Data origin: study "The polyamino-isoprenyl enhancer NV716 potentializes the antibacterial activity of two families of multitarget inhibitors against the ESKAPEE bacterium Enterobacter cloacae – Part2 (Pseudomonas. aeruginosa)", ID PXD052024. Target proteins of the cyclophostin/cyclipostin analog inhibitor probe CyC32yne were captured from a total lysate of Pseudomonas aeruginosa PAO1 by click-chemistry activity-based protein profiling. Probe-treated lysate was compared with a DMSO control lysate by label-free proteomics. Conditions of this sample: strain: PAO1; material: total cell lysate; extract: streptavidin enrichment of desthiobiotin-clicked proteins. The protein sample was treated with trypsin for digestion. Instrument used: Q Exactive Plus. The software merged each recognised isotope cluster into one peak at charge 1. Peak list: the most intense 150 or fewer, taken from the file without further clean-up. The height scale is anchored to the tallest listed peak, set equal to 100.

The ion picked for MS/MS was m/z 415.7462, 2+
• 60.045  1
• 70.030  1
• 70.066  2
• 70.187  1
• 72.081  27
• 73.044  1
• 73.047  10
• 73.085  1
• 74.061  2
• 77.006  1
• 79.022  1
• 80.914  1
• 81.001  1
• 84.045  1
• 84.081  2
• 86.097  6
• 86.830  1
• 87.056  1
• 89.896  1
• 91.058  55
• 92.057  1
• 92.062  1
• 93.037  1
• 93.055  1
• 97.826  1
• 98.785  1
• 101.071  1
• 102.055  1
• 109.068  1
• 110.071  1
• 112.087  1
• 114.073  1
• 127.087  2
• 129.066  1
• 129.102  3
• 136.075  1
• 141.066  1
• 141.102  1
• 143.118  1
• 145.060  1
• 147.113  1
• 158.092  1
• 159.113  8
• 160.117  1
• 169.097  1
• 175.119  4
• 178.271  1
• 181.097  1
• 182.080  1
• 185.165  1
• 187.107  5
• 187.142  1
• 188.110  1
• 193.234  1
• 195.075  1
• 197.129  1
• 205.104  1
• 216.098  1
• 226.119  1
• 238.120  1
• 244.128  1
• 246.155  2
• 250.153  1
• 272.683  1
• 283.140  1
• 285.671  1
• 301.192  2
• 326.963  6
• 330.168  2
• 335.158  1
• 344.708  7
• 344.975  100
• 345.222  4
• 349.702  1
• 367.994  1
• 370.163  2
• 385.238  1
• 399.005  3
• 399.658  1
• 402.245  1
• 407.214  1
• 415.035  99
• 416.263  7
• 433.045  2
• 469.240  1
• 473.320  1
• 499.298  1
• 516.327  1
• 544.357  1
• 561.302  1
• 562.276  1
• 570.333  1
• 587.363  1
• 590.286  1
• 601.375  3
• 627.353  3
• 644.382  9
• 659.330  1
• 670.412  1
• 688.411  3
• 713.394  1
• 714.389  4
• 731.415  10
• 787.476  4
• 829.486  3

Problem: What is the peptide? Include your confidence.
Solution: VSGAK(+43.01)VAR, probability 90%

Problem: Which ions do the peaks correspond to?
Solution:
imm S	60.045
imm V	72.081
imm V+i	73.085
imm R-NH3	112.087
y1-NH3	158.092
a2	159.113
a2+i	160.117
b2-H2O	169.097
y1	175.119
b2	187.107
b2+i	188.110
internal SGA	216.098
b3-H2O	226.119
b3	244.128
y2	246.155
y4-NH3²⁺	250.153
y5-NH3²⁺	285.671
y3	345.222
b5-NH3	469.240
y4-NH3	499.298
y4	516.327
y5-NH3	570.333
y5	587.363
y6-NH3	627.353
y6	644.382
y7-NH3	714.389
y7	731.415

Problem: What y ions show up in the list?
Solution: y1, y2, y3, y4, y5, y6 and y7.

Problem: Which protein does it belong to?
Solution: Sarcosine oxidase subunit alpha (IPC1295_20710, A0A5K1S637), residues 391 to 398; it is shared, with other genes numbering 8.